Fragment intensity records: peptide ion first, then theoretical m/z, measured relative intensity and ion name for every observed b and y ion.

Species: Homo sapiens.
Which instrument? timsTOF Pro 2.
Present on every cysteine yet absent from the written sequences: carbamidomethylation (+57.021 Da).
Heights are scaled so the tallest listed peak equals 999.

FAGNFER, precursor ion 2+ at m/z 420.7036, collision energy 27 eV
304.162 215 y2
451.230 224 y3
565.273 184 y4
622.294 770 y5
693.331 999 y6

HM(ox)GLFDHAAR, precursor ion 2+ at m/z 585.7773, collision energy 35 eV
246.156 582 y2
285.102 194 b2
317.193 65 y3
454.252 999 y4
455.207 554 b4
569.279 604 y5
716.347 532 y6
717.302 518 b6
829.432 374 y7
886.453 970 y8
925.398 424 b8
1033.488 144 y9

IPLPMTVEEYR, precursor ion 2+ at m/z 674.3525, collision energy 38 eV
211.144 527 b2
324.228 747 b3
338.182 378 y2
467.225 763 y3
596.267 999 y4
695.336 503 y5
796.384 401 y6
881.480 574 b8
927.424 189 y7
1010.523 393 b9
1024.477 802 y8
1137.561 307 y9
1234.614 440 y10

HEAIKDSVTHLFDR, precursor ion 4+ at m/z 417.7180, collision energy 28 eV
267.109 677 b2
290.146 590 y2
338.146 330 b3
347.680 708 b6++
394.706 959 y6++
437.214 779 y3
444.240 338 y7++
451.230 440 b4
545.270 999 y9++
550.298 496 y4
559.783 614 b10++
687.357 244 y5
747.373 197 b13++
781.384 787 b7
788.405 456 y6
887.473 252 y7
974.505 503 y8

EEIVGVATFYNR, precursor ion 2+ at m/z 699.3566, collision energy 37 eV
259.092 741 b2
372.177 601 b3
471.245 757 b4
528.266 414 b5
599.294 484 y4
627.335 648 b6
700.341 632 y5
771.378 788 y6
870.447 617 y7
927.468 999 y8
1026.537 437 y9
1139.621 320 y10

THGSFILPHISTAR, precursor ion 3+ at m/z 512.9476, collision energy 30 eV
239.114 967 b2
391.219 892 y7++
434.236 870 y4
447.761 483 y8++
495.761 763 b9++
530.236 999 b5
547.320 333 y5
643.320 752 b6
649.864 817 y12++
684.379 97 y6
781.432 752 y7
853.457 279 b8
1007.600 462 y9

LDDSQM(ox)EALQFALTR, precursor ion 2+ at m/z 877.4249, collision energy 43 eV
276.167 726 y2
344.145 616 b3
389.251 686 y3
460.288 999 y4
559.236 696 b5
607.356 686 y5
706.271 464 b6
735.415 605 y6
848.499 545 y7
906.351 515 b8
919.536 414 y8
1048.579 656 y9
1147.494 555 b10
1195.614 535 y10
1525.732 666 y13

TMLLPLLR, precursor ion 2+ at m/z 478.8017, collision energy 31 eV
233.095 522 b2
498.340 999 y4
611.424 783 y5
724.508 624 y6
855.548 465 y7